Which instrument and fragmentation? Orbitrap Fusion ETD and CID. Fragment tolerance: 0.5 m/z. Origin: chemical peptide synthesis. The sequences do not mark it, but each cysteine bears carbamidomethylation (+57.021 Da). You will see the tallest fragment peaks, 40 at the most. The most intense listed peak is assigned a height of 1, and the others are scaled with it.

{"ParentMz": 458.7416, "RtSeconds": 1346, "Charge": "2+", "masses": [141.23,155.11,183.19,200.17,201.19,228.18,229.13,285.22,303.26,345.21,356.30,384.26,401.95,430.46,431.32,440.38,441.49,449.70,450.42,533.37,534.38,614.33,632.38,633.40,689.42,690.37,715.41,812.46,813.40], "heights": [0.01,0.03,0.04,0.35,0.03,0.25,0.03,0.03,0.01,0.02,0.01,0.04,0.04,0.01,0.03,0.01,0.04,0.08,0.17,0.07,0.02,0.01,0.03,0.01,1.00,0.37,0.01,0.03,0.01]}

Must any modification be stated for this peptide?
No, nothing to report.

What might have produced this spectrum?
  NIGVDDVGK (confidence 0.99)

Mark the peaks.
200.17 = a2, 228.18 = b2, 303.26 = y3, 384.26 = b4, 401.95 = y8++, 449.70 = precursor-H2O++, 533.37 = y5, 534.38 = y5 isotope, 632.38 = y6, 633.40 = y6 isotope, 689.42 = y7, 690.37 = y7 isotope

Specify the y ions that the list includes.
y3, y5, y6, y7 and y8.